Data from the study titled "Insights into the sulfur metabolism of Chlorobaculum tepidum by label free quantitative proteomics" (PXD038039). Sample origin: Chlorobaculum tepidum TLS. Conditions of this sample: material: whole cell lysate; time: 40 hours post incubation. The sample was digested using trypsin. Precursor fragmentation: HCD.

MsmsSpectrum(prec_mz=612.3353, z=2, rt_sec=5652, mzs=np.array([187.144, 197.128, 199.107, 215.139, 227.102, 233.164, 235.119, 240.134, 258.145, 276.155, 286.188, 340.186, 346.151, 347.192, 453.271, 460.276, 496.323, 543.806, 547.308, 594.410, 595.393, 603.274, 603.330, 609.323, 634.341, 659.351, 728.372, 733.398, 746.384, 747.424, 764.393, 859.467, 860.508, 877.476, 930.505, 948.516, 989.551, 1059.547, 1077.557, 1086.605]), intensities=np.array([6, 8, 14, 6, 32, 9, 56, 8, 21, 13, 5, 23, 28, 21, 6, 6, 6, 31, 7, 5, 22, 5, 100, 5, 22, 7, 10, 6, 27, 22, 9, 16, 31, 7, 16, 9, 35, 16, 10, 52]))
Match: HPEILSSIAEK, probability 99%
Explained intensity: 86%
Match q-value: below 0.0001
Protein: ATP synthase subunit alpha (atpA, Q8KAW8)
Order not shown by the fragments: none
What each peak is: y2+ +EK 276.16, y3+ +A 347.19, y4+ +I 460.28, y5+ +S 547.31, y6+ +S 634.34, y7+ +L 747.42, y8+ +I 860.51, y9+ +E 989.55, y10+ +P 1086.61, y10++ 543.81, b2+ +HP 235.12, b7+ 764.39, b8+ +I 877.48, b9+ +A 948.52, b10+ +E 1077.56, y2-H2O+ 258.15, b3-H2O+ 346.15, b6-H2O+ 659.35, b7-H2O+ 746.38, b8-H2O+ 859.47, b9-H2O+ 930.51, b10-H2O+ 1059.55, precursor-H2O++ 603.33, int(PE-CO) 199.11, int(PE) 227.10, int(PEI) 340.19, int(PEIL) 453.27